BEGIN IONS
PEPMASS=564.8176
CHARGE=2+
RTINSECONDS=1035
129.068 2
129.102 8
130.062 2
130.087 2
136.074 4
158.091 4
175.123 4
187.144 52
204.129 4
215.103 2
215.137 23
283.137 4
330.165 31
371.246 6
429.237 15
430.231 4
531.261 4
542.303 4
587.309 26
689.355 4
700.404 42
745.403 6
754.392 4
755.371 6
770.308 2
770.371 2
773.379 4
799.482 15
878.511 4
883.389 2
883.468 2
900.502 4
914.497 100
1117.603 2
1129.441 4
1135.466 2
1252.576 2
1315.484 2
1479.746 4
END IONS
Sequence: TIDVISEPVR (firm, 99%)
Mods: none
Elemental formula: C49H85N13O17
Mass error: +1.8 ppm
Intensity explained: 76%
Backbone bonds with an ion: 5 of 9
Measured neutral mass: 1127.621 Da
Annotated peaks: 914.497: y_8+, 187.144: a_2+, 700.404: y_6+, 330.165: b_3+, 587.309: y_5+, 215.137: b_2+, 799.482: y_7+, 429.237: b_4+, 371.246: y_3+, 158.091: y_1-NH3+, 215.103: internal-DV

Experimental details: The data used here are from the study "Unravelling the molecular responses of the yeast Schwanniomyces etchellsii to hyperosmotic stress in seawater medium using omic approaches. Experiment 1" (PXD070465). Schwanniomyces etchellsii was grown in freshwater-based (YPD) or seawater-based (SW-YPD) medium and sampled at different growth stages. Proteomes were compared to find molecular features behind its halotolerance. Conditions of this sample: organism: Schwanniomyces etchellsii; strain: CECT 11406; material: yeast cells. Enzymatic digestion was performed using trypsin. Instrument: TripleTOF 6600+.